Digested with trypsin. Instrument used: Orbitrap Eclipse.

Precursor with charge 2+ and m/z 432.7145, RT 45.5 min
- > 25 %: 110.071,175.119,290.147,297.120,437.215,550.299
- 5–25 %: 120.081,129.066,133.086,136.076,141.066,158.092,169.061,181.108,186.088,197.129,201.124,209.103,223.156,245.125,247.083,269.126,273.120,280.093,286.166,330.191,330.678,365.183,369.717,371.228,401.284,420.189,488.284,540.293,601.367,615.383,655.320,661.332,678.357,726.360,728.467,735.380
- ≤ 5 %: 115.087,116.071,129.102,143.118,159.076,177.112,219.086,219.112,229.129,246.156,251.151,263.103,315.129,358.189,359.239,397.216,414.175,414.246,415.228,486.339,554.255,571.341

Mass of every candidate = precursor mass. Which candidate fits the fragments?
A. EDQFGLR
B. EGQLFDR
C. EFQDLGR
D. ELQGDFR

Answer: B
Number of matched b and y ions: 2 for A, 7 for B, 2 for C and 3 for D.

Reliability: high
Peak labels:
  437.215 y3
  175.119 y1
  297.120 b3-H2O
  550.299 y4
  290.147 y2
  169.061 b2-H2O
  120.081 F immonium
  186.088 internal GQ
  661.332 y5-NH3
  330.678 y5-H2O²⁺
  158.092 y1-NH3
  735.380 y6
  273.120 y2-NH3
  678.357 y5
  420.189 y3-NH3
  263.103 internal FD
  315.129 b3
  159.076 a2